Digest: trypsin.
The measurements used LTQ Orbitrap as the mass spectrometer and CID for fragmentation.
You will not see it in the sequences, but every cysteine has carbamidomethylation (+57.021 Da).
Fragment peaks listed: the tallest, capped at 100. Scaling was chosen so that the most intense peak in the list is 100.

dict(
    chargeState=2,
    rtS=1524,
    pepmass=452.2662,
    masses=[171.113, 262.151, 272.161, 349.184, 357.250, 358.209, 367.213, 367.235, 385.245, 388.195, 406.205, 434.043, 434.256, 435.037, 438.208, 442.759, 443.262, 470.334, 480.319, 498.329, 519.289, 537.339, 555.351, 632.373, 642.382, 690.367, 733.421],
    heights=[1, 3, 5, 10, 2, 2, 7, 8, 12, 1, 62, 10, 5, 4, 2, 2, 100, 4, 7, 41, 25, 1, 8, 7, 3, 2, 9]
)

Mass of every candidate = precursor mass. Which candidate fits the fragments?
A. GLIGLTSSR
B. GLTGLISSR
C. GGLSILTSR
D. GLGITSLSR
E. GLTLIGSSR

Candidate E. The counts of b and y ions that match are 7 for A, 9 for B, 2 for C, 5 for D and 13 for E.

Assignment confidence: 0.99
Assignments:
* 171.113 = b2
* 262.151 = y2
* 272.161 = b3
* 349.184 = y3
* 357.250 = a4
* 358.209 = y7-H2O++
* 367.213 = y7++
* 367.235 = b4-H2O
* 385.245 = b4
* 388.195 = y4-H2O
* 406.205 = y4
* 443.262 = parent-H2O++
* 470.334 = a5
* 480.319 = b5-H2O
* 498.329 = b5
* 519.289 = y5
* 537.339 = b6-H2O
* 555.351 = b6
* 632.373 = y6
* 642.382 = b7
* 733.421 = y7